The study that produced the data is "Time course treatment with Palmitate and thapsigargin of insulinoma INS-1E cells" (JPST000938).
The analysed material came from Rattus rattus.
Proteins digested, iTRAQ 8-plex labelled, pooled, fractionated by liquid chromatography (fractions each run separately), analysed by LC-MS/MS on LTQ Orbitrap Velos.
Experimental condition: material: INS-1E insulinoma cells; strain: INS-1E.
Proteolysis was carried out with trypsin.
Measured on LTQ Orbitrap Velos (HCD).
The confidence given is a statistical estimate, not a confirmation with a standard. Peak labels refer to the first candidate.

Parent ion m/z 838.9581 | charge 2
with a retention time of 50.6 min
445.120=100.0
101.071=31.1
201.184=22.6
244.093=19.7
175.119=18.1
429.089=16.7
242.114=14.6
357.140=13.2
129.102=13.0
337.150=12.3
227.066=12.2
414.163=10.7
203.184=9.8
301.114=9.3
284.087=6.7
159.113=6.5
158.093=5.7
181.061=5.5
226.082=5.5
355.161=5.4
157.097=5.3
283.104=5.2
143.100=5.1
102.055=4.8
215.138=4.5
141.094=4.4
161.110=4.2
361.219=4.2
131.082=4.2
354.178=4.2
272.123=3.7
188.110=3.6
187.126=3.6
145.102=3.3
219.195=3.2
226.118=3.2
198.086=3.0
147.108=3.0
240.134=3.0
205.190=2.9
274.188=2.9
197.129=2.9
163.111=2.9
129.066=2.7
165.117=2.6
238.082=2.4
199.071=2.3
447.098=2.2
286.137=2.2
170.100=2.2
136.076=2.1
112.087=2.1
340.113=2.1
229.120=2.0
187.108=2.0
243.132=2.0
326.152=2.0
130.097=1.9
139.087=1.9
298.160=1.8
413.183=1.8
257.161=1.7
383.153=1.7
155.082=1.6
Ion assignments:
* 101.071 = Imm-Q
* 102.055 = Imm-E
* 112.087 = Imm-R-NH3
* 158.093 = y1-NH3
* 175.119 = y1
* 242.114 = b2
* 257.161 = y2-NH3
* 274.188 = y2
* 340.113 = b3-NH3
* 357.140 = b3
* 361.219 = y3
* 414.163 = b4
Interpretation: (+42.01)-AQDGVELEK(+304.21)SVR
Confidence: 0.99
Modifications: acetylation on the N-terminus and an iTRAQ 8-plex tag on K9 | Molecular formula: C64[13C]7H121N20[15N]O25 | Precursor mass error: -1.9 ppm | Intensity explained: 24% | Bonds covered: 6 of 11 | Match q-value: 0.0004 | Protein match: Shiftless antiviral inhibitor of ribosomal frameshifting protein homolog (Shfl, Q5RJN4) | Residues: 2-13 | Observed mass: 1675.902 Da | Order taken from the database: A1-Q2, V5-K9